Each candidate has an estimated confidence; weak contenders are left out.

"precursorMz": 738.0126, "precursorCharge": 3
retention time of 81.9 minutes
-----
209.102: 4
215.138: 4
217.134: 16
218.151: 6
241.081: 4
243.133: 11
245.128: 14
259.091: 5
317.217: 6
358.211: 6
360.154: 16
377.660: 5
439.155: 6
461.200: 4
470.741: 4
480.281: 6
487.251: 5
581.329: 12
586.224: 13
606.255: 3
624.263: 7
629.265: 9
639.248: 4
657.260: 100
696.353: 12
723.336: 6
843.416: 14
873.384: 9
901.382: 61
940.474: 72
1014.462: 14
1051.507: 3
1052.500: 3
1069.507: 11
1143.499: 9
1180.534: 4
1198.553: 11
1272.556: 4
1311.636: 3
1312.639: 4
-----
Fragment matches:
| m/z | ion |
|---|---|
| 218.151 | y2 +AK |
| 317.217 | y3 +V |
| 480.281 | y4 +Y |
| 581.329 | y5 +T |
| 696.353 | y6 +D |
| 843.416 | y7 +F |
| 940.474 | y8 +P |
| 470.741 | y8++ |
| 1069.507 | y9 +E |
| 1198.553 | y10 +E |
| 1311.636 | y11 +L |
| 209.102 | b2 +HA |
| 439.155 | b4 +DD |
| 586.224 | b5 +F |
| 657.260 | b6 +A |
| 377.660 | b7++ +P |
| 901.382 | b8 +F |
| 1014.462 | b9 +L |
| 1143.499 | b10 +E |
| 1272.556 | b11 +E |
| 1051.507 | y9-H2O |
| 1052.500 | y9-NH3 |
| 639.248 | b6-H2O |
| 629.265 | a6 |
| 873.384 | a8 |
| 215.138 | internal LE-CO |
| 217.134 | internal PF-CO |
| 241.081 | internal EE-H2O |
| 243.133 | internal LE |
| 245.128 | internal PF |
| 259.091 | internal EE |
| 358.211 | internal PFL |
| 360.154 | internal PFD |
| 461.200 | internal PFDT |
| 487.251 | internal PFLE |
| 624.263 | internal PFDTY |
| 723.336 | internal PFDTYV |
| 1312.639 | y11 isotope |
Suggested sequence: HADDFAPFLEEPFDTYVAK, firm, 99%
Modifications: none
Formula: C104H142N22O32
Calculated monoisotopic mass: 2211.0161 Da
Error: -0.0 ppm
Bonds covered: 15 of 18
From protein: OTU domain-containing protein (SMACR_08372, A0A8S8ZPL2)
Residues: 233-251
Taxon: Sordaria macrospora
Measured neutral mass: 2211.016 Da
Order not shown by the fragments: H1-A2, A18-K19

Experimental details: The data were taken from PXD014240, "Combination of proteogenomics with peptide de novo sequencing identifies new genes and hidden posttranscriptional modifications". The sample was taken from Sordaria macrospora. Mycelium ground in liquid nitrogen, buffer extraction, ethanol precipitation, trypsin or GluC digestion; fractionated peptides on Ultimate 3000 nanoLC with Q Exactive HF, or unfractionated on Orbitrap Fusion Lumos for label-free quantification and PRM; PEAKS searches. Sample details: strain: R19027 (wild type); genotype: wild type; genome: PRJNA391581; material: mycelium; time: 7 days; medium: BMM liquid medium; method: trypsin digestion, pH 8. Proteins were cut into peptides with trypsin.